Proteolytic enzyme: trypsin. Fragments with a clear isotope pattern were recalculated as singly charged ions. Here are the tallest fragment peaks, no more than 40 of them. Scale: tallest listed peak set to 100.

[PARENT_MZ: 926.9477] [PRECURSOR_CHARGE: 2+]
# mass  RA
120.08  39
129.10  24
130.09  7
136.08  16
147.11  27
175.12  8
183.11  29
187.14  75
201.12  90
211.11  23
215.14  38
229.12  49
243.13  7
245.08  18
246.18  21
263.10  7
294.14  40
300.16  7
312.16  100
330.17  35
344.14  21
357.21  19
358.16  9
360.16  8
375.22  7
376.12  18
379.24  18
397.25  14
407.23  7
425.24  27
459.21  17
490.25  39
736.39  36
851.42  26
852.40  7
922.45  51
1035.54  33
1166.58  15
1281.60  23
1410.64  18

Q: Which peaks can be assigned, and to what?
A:
- y1, 147.11
- y2, 246.18
- y3, 375.22
- y4, 490.25
- y6, 736.39
- y7, 851.42
- y8, 922.45
- y9, 1035.54
- y10, 1166.58
- y11, 1281.60
- y12, 1410.64
- b2, 229.12
- b3, 330.17
- y1-H2O, 129.10
- y1-NH3, 130.09
- y3-H2O, 357.21
- b2-H2O, 211.11
- b3-H2O, 312.16
- b4-H2O, 425.24
- a2, 201.12
- internal TI-CO, 187.14
- internal TI, 215.14
- internal IE, 243.13
- internal ED, 245.08
- internal DF, 263.10
- internal LAD, 300.16
- internal VDE, 344.14
- internal IED, 358.16
- internal DML, 360.16
- internal EDM, 376.12
- internal TIED, 459.21
- F immonium, 120.08

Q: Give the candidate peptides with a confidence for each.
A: EVTIEDMLADFVDEVK (high)

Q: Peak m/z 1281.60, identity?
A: Ion y11 is the peak at m/z 1281.60: the last 11 residues (DMLADFVDEVK), charge 1+.

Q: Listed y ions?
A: y1, y2, y3, y4, y6, y7, y8, y9, y10, y11 and y12.

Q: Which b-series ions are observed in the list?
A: b2 and b3.

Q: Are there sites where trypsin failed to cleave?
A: None.